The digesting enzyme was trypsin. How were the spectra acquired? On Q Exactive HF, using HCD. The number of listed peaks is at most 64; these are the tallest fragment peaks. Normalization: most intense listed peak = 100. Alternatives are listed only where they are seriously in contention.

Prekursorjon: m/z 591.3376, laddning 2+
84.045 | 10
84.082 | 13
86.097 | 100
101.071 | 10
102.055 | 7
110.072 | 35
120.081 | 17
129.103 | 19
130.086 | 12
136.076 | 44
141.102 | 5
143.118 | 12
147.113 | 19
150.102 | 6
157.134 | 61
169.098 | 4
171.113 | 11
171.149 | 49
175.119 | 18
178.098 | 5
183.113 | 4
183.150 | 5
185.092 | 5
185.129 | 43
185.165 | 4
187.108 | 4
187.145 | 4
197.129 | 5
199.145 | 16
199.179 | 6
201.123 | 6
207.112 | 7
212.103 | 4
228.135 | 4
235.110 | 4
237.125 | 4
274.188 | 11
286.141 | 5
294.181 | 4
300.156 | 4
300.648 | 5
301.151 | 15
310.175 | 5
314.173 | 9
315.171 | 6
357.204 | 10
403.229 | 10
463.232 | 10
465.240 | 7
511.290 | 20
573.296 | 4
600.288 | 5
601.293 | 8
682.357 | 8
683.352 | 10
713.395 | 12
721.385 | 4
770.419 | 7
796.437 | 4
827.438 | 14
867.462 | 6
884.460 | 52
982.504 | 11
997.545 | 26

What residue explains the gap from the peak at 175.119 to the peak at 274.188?
Peak-to-peak difference 99.069; matches valine (V), residue mass 99.068.

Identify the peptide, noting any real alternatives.
AILGGGPNVEVR
How sure: secure
Other candidates: none

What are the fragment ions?
immonium E-H2O	84.05
immonium L/I	86.10
immonium E	102.06
int(LG-CO)	143.12
a(2)	157.13
int(LG)	171.11
y(1)	175.12
b(2)	185.13
int(PN)	212.10
int(LGG)	228.14
y(2)	274.19
y(6)++	357.20
y(3)	403.23
y(6)	713.40
y(7)	770.42
y(8)	827.44
y(9)	884.46
y(10)	997.55

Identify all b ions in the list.
b2.

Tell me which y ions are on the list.
y1, y2, y3, y6, y7, y8, y9 and y10.

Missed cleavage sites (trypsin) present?
There are none.